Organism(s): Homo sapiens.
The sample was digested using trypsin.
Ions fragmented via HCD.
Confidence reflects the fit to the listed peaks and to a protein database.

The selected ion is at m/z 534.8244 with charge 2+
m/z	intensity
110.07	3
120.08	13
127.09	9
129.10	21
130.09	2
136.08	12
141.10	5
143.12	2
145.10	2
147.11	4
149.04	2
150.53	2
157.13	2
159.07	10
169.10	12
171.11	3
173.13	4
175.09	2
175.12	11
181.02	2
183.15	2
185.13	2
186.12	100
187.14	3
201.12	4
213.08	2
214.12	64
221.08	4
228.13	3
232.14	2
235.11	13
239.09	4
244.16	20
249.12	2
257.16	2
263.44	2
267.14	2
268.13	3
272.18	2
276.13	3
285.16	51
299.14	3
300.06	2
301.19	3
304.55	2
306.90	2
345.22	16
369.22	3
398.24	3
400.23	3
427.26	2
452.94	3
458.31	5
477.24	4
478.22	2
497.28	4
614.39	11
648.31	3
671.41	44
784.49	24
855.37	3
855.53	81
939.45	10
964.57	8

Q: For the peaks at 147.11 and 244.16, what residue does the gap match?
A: The difference is 97.05, which corresponds to proline (P), residue mass 97.05.

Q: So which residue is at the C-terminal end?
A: Lysine, i.e. K.

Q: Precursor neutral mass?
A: 1067.634 Da. Working: subtract the proton mass 1.00728 from the m/z, then multiply by 2.

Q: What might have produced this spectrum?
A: NVALGGIVTPK [firm, 99%]

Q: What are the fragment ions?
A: 129.10 (y1-H2O); 130.09 (y1-NH3); 143.12 (internal VA-CO); 147.11 (y1); 157.13 (internal AL-CO); 171.11 (internal VA); 173.13 (internal VT-CO); 185.13 (internal AL); 186.12 (a2); 201.12 (internal VT); 214.12 (b2); 228.13 (internal LGG); 244.16 (y2); 257.16 (a3); 267.14 (b3-H2O); 268.13 (b3-NH3); 285.16 (b3); 345.22 (y3); 398.24 (b4); 614.39 (y6); 671.41 (y7); 784.49 (y8); 855.53 (y9)

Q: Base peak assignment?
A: The ion a2 accounts for m/z 186.12: the first 2 residues (NV), charge 1+, minus CO.

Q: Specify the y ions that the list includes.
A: y1, y2, y3, y6, y7, y8 and y9.

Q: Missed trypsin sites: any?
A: It has none.

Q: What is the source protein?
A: Tectonic-2 (TCTN2, Q96GX1), residues 340 to 350.